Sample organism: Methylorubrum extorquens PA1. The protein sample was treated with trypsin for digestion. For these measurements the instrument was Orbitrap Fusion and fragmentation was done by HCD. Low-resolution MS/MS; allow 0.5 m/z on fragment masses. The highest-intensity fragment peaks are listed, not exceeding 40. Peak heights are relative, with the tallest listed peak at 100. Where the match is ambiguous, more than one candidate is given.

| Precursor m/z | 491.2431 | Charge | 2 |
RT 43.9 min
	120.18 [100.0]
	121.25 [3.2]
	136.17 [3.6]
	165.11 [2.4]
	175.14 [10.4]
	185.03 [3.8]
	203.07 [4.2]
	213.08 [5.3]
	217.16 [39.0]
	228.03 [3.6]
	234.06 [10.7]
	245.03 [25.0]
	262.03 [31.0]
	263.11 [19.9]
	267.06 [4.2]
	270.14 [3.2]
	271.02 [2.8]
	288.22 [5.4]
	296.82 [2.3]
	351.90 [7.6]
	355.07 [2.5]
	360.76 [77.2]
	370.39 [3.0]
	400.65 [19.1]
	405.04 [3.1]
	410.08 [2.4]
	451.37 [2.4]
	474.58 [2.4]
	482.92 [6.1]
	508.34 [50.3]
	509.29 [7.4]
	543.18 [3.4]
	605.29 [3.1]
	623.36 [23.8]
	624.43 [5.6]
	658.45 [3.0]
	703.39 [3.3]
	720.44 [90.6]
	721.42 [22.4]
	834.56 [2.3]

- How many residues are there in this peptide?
  8 residues in total.

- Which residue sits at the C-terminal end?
  Arginine, written R.

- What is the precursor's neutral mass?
  The m/z less the proton mass (1.00728), all multiplied by 2, is 980.472 Da.

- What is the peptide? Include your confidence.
  1. FNPDGYIR | very high

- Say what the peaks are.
  136.17 imm. Y
175.14 y1
234.06 a2
245.03 b2-NH3
262.03 b2
270.14 y2-H2O
288.22 y2
360.76 y6^2
451.37 y3
508.34 y4
509.29 y4+i
605.29 y5-H2O
623.36 y5
624.43 y5+i
703.39 y6-NH3
720.44 y6
721.42 y6+i
834.56 y7

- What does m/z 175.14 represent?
  m/z: 175.14 | Ion: y1 | Description: the last residue (R), charge 1+

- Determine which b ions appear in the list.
  b2.

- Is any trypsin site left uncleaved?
  None.

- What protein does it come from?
  Uncharacterized protein (KEC54_11315, A0A2N9ATB1), residues 293 to 300; the same sequence is also encoded elsewhere (other genes: 1).